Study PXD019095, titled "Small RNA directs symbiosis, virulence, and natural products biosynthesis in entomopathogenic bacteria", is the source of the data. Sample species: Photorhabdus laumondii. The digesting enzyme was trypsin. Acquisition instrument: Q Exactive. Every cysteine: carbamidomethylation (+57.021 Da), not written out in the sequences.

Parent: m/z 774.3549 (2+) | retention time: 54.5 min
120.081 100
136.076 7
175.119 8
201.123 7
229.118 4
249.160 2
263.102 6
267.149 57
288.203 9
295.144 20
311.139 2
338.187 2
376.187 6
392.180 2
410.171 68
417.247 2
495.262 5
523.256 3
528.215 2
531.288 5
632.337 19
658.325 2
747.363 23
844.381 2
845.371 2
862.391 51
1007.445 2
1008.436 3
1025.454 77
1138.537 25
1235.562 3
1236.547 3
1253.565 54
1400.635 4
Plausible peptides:
1. FFDLYDDTNELR (prob. 99%)
PTMs: none; Molecular formula: C70H98N16O24; Theoretical neutral mass: 1546.6940 Da; Mass error: +0.8 ppm; Explained intensity: 99%; Source protein: oligopeptidase A (prlC, A0A6L9JNL0); Residues: 393-404; Taxon: Photorhabdus laumondii
Peak identities:
120.081 100 imm F
136.076 7 imm Y
175.119 8 y1
201.123 7 int. DL-28
229.118 4 int. DL
249.160 2 unassigned
263.102 6 int. FD
267.149 57 a2
288.203 9 y2
295.144 20 b2
311.139 2 unassigned
338.187 2 unassigned
376.187 6 int. FDL
392.180 2 int. DLY
410.171 68 b3
417.247 2 y3
495.262 5 a4
523.256 3 b4
528.215 2 unassigned
531.288 5 y4
632.337 19 y5
658.325 2 unassigned
747.363 23 y6
844.381 2 y7-18
845.371 2 y7-17
862.391 51 y7
1007.445 2 y8-18
1008.436 3 y8-17
1025.454 77 y8
1138.537 25 y9
1235.562 3 y10-18
1236.547 3 y10-17
1253.565 54 y10
1400.635 4 y11